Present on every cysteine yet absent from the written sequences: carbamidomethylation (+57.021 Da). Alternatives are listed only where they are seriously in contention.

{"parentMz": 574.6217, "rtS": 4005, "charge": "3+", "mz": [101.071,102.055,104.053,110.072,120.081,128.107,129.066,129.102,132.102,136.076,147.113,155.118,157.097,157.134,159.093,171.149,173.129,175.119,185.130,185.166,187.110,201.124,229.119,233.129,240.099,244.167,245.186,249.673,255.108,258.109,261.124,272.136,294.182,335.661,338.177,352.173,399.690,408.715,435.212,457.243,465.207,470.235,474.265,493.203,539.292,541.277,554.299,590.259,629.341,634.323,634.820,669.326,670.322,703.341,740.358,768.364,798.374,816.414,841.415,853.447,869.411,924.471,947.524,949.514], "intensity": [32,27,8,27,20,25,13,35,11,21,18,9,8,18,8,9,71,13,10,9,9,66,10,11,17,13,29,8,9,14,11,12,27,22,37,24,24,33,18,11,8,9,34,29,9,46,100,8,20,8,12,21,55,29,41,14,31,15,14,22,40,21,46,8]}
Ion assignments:
147.113  y1
294.182  y2
457.243  y3
554.299  y4
669.326  y5
740.358  y6
853.447  y7
924.471  y8
272.136  b2
470.235  b4
541.277  b5
670.322  b6
335.661  b6++
798.374  b7
399.690  b7++
869.411  b8
435.212  b8++
129.102  y1-H2O
255.108  b2-NH3
841.415  a8
101.071  Imm-Q
102.055  Imm-E
120.081  Imm-F
136.076  Imm-Y
Assignment: DRPTAEQALADPYFK
Confidence: almost certain
PTMs: none
Elemental formula: C77H116N20O25
Calculated mass: 1720.8420 Da
Backbone bonds with an ion: 12 of 14
Order not shown by the fragments: D1-R2, P3-T4

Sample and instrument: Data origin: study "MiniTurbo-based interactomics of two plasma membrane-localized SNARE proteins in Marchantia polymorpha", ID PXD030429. The sample material stems from Marchantia polymorpha. Streptavidin or Myc-Trap pulldown, on-bead trypsin digestion, stage-tip desalting; nanoLC C18 (EASY-nLC) coupled to Q Exactive (Plus), DDA Top10/Top15 HCD. Proteins were proteolysed with trypsin. These are HCD spectra acquired on Q Exactive.